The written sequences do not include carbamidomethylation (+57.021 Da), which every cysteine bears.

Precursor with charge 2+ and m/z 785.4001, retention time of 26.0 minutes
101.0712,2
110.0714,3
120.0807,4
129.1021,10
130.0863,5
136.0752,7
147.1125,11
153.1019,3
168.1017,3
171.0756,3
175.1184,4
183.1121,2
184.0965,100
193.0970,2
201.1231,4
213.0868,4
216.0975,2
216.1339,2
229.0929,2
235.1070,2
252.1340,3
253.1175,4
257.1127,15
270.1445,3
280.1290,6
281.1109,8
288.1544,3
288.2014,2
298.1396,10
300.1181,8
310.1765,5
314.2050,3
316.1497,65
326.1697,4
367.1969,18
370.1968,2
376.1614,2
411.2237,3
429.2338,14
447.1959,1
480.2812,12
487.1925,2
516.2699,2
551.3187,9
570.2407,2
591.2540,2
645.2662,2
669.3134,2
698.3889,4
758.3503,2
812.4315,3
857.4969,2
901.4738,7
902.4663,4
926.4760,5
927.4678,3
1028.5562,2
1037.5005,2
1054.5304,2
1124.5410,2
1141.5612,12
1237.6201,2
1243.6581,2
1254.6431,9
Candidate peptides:
  SK(succ)LSQNNFALGYK | very strong
Mods: succinylation on K2
Explained intensity: 52%
Bonds covered: 11 of 12
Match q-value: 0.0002
Taxon: Mus musculus
Measured neutral mass: 1568.786 Da
Residues whose order the peaks leave open: S1-K2
Peak identities: imm(Q) (101.0712) | imm(F) (120.0807) | y1-18 (129.1021) | y1-17 (130.0863) | imm(Y) (136.0752) | y1 (147.1125) | int(LS-18) (183.1121) | int(LS) (201.1231) | int(SQ) (216.0975) | int(NN) (229.0929) | a2 (288.1544) | b2-18 (298.1396) | y2 (310.1765) | b2 (316.1497) | y3 (367.1969) | int(NNF) (376.1614) | b3-18 (411.2237) | b3 (429.2338) | int(NNFA) (447.1959) | y4 (480.2812) | b4 (516.2699) | y5 (551.3187) | y6 (698.3889) | y7 (812.4315) | y8 (926.4760) | y9-17 (1037.5005) | y9 (1054.5304) | y10-17 (1124.5410) | y10 (1141.5612) | y11-17 (1237.6201) | y11 (1254.6431)

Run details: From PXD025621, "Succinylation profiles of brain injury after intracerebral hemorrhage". Origin (species): Mus musculus. Sample conditions: strain: C57BL/6; material: brain tissue; treatment: sham (saline injection); time: 3 days after surgery; extract: succinyllysine-enriched peptides. The proteins underwent trypsin digestion. Acquisition details: instrument Q Exactive HF, fragmentation HCD.